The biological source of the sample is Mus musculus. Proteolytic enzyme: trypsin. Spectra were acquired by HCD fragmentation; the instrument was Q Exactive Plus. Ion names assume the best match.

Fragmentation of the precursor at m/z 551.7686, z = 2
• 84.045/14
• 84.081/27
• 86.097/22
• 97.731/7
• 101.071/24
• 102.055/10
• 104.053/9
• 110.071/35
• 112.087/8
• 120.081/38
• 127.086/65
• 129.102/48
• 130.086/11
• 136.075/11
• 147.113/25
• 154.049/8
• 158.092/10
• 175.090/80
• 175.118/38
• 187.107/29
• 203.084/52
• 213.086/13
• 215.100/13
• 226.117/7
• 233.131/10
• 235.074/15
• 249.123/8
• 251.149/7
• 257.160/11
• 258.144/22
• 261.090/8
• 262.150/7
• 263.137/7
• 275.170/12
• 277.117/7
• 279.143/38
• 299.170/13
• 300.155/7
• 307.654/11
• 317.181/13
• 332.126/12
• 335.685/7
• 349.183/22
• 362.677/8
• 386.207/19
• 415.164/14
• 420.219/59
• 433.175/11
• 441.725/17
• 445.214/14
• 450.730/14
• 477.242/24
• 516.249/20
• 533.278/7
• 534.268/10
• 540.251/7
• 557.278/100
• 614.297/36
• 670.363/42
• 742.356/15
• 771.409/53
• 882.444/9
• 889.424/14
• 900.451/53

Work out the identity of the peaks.
84.045 -> Imm-E-H2O, 86.097 -> Imm-L/I, 102.055 -> Imm-E, 104.053 -> Imm-M, 110.071 -> Imm-H, 112.087 -> Imm-R-NH3, 158.092 -> y1-NH3, 175.090 -> a2, 175.118 -> y1, 203.084 -> b2, 251.149 -> internal LH, 261.090 -> internal ME, 262.150 -> y2, 279.143 -> y5++, 332.126 -> b3, 335.685 -> y6++, 349.183 -> y3, 386.207 -> y7++, 415.164 -> b4-H2O, 420.219 -> y4, 433.175 -> b4, 441.725 -> y8-H2O++, 450.730 -> y8++, 516.249 -> y9++, 540.251 -> y5-NH3, 557.278 -> y5, 670.363 -> y6, 771.409 -> y7, 882.444 -> y8-H2O, 900.451 -> y8

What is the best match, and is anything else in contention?
AMETLHASSR
Chance of being right: 99%

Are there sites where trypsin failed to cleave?
None present.

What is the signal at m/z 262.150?
The peak at m/z 262.150 belongs to y2, i.e. the last 2 residues (SR), charge 1+.

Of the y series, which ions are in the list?
y1, y2, y3, y4, y5, y6, y7, y8 and y9.